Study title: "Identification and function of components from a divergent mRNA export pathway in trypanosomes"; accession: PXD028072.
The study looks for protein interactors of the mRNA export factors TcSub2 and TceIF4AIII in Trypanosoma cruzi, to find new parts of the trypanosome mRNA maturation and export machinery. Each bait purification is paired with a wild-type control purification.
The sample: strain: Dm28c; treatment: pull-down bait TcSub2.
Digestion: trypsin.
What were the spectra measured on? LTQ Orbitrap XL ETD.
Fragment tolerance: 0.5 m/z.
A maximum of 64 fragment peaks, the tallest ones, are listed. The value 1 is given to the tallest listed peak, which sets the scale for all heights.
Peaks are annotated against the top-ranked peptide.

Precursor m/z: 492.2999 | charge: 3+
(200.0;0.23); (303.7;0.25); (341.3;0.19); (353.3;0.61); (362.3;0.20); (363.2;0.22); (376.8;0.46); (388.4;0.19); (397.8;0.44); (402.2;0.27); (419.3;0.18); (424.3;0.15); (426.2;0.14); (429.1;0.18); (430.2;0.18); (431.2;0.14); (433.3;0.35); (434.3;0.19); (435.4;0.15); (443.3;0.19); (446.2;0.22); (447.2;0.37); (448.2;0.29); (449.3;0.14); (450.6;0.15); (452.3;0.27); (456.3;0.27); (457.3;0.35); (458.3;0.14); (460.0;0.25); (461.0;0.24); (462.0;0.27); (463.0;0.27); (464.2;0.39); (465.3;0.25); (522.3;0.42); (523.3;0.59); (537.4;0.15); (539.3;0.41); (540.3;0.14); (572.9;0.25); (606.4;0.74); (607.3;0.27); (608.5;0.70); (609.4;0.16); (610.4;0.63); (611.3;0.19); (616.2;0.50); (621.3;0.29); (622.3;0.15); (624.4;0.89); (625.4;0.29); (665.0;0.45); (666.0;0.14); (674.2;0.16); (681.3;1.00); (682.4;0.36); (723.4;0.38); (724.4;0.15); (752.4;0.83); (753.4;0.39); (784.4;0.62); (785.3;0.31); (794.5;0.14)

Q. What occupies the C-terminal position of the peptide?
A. Residue: lysine (K).

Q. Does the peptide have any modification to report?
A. No reportable modification.

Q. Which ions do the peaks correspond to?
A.
y7	681.3
b6	624.4
y8	752.4
b6-H2O	606.4
b13++	608.5
y6	610.4
b3 or b7-H2O++	353.3
b5	523.3
y8++	376.8
b14++	665.0
b8++	397.8
y5	539.3
y8 iso1	753.4
b7	723.4
y7 iso1	682.4
b9++	433.3
b6 iso1	625.4
y4	402.2
b4	452.3
b12++	572.9
b7++	362.3
y6 iso1	611.3
y7++	341.3
a4 or b9-H2O++	424.3
b11++	537.4
b7 iso1	724.4
b8	794.5
y5 iso1	540.3
y9++	426.2

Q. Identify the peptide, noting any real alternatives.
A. {"RVPVATVAAAHAALK": 0.99}

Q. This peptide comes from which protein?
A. Pyruvate, phosphate dikinase (C3747_44g137, A0A2V2WXN9), residues 883 to 897 (other genes whose proteins hold it: 3).

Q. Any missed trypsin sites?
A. Yes, 1; the enzyme did not cut after R1.

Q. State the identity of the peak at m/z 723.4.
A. The peak at m/z 723.4 comes from b7, that is, the first 7 residues (RVPVATV), charge 1+.